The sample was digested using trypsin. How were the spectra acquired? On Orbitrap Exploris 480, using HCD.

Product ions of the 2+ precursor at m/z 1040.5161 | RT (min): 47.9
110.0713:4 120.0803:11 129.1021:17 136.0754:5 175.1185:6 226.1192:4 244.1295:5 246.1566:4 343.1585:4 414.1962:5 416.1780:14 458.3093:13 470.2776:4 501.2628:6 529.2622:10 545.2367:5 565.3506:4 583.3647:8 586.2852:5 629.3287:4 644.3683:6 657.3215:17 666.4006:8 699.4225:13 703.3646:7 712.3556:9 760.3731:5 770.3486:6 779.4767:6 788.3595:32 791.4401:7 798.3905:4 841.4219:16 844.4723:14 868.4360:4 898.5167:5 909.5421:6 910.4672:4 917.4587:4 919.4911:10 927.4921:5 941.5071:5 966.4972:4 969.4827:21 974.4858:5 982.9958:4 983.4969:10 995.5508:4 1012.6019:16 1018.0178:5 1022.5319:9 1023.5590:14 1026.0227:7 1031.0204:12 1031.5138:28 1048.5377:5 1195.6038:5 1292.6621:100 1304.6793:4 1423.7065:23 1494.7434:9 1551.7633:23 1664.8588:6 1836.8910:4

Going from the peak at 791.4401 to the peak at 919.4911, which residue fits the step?
The difference is 128.0510, which corresponds to glutamine (Q), residue mass 128.0586.

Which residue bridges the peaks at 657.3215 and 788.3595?
gap=131.0380; residue=methionine (M); residue mass=131.0405

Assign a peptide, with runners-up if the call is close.
DKGDLGAMPFEQFADLVAR
Certainty: 0.99

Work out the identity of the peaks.
- 120.0803: imm F
- 175.1185: y1
- 226.1192: b2-H2O
- 244.1295: b2
- 246.1566: y2
- 343.1585: internal GDLG
- 416.1780: b4
- 458.3093: y4
- 529.2622: b5
- 586.2852: b6
- 629.3287: a7
- 644.3683: y6
- 657.3215: b7
- 712.3556: y12++
- 770.3486: b8-H2O
- 788.3595: b8
- 791.4401: y7
- 919.4911: y8
- 974.4858: y18-NH3++
- 982.9958: y18++
- 983.4969: y18++ iso1
- 1031.5138: precursor-H2O++
- 1048.5377: y9
- 1195.6038: y10
- 1292.6621: y11
- 1423.7065: y12
- 1494.7434: y13
- 1551.7633: y14
- 1664.8588: y15
- 1836.8910: y17

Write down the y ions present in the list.
y1, y2, y4, y6, y7, y8, y9, y10, y11, y12, y13, y14, y15, y17 and y18.